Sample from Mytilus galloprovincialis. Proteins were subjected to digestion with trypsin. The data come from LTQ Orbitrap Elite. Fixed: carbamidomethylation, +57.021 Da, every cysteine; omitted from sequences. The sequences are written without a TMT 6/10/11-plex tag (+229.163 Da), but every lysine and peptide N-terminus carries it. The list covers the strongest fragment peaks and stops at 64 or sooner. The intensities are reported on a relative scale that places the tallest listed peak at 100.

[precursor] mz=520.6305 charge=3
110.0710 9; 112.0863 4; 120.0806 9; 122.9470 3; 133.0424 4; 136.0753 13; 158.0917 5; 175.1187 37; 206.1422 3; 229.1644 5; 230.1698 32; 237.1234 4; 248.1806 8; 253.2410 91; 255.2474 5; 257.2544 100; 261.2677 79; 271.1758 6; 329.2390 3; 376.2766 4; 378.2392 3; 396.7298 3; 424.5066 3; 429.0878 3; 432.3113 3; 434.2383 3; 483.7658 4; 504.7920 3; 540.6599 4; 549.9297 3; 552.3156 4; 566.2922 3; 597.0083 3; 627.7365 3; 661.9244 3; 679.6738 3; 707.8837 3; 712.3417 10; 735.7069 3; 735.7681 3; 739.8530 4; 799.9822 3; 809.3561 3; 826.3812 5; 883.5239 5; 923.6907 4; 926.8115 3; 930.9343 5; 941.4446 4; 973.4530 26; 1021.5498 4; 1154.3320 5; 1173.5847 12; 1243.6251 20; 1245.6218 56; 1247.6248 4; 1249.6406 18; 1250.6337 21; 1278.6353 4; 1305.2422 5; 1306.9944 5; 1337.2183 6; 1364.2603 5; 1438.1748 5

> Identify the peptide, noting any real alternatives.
{"KFNCTYLR": 0.99}

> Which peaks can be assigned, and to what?
Imm-R-17 = 112.09, Imm-F = 120.08, Imm-C(cam) = 133.04, Imm-Y = 136.08, y1-17 = 158.09, y1 = 175.12, intact tag = 230.17, y2-17 = 271.18, y3-17 = 434.24, b4^2 = 504.79, y4 = 552.32, y5 = 712.34, y6-17 = 809.36, y6 = 826.38, y7 = 973.45

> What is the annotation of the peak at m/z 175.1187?
That peak, m/z 175.1187, is y1: the last residue (R), charge 1+.

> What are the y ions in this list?
y1, y4, y5, y6 and y7.

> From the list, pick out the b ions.
b4.